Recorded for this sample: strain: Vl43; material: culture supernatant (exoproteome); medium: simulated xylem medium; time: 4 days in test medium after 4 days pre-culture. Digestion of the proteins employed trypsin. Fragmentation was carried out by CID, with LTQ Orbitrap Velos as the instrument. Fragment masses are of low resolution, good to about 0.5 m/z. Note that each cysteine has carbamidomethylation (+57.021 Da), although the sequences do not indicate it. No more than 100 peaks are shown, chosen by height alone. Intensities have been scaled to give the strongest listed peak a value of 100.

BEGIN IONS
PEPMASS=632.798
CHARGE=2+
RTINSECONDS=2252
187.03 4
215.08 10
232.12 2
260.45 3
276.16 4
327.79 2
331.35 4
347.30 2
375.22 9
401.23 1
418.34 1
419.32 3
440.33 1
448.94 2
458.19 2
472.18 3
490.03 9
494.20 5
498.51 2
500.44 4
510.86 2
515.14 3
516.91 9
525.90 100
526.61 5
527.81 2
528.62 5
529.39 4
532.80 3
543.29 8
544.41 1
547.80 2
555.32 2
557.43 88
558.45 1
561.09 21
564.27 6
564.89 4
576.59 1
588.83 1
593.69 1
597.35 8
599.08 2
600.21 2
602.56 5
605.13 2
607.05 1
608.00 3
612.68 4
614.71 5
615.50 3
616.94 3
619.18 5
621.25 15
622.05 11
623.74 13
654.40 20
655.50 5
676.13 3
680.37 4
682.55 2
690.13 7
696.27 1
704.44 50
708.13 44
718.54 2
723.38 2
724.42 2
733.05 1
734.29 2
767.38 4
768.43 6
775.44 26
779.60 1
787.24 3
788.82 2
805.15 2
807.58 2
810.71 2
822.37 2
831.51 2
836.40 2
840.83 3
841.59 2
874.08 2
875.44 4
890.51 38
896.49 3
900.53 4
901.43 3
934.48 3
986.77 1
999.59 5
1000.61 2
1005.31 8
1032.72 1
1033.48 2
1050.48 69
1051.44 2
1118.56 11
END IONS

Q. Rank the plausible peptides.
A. AE[+14.0157]CDAFPEALK
Confidence in the match: 90%
Runners-up: nothing close

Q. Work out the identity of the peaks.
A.
525.90 y9^2+
557.43 y5
1050.48 y9
704.44 y6
708.13 b6
890.51 y8
775.44 y7
561.09 b5
623.74 parent-H2O^2+
1118.56 b10
215.08 b2
375.22 b3
490.03 b4
516.91 y9-H2O^2+
543.29 b5-H2O
1005.31 b9
690.13 b6-H2O
331.35 y3
187.03 a2
472.18 b4-H2O
787.24 b7-H2O
934.48 b8
1033.48 y9-NH3
1051.44 y9 M+1
558.45 y5 M+1
544.41 b5-H2O M+1

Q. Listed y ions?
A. y3, y5, y6, y7, y8 and y9.